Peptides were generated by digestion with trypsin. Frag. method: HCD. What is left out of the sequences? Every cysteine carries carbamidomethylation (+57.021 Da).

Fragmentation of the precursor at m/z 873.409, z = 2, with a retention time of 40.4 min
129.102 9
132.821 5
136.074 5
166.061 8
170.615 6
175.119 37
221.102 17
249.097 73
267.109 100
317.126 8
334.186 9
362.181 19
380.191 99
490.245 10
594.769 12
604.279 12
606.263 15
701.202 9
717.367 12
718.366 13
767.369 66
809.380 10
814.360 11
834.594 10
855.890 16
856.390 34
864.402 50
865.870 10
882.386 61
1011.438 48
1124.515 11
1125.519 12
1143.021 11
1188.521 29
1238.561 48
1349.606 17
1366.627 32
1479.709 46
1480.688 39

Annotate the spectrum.
y1 (175.119), b2-H2O (249.097), b2 (267.109), b3-H2O (362.181), b3 (380.191), b4-H2O (490.245), b5-H2O (604.279), b6-H2O (717.367), y7 (767.369), prec-H2O++ (864.402), y8 (882.386), y9 (1011.438), y10 (1124.515), y10 isotope (1125.519), y11 (1238.561), y12-NH3 (1349.606), y12 (1366.627), y13 (1479.709)

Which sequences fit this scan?
EHLQNLEN(+0.98)SAFTADR
Assignment confidence: 99%

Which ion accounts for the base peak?
The ion b2 gives the peak at m/z 267.109; it corresponds to the first 2 residues (EH), charge 1+.

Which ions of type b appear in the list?
b2 and b3.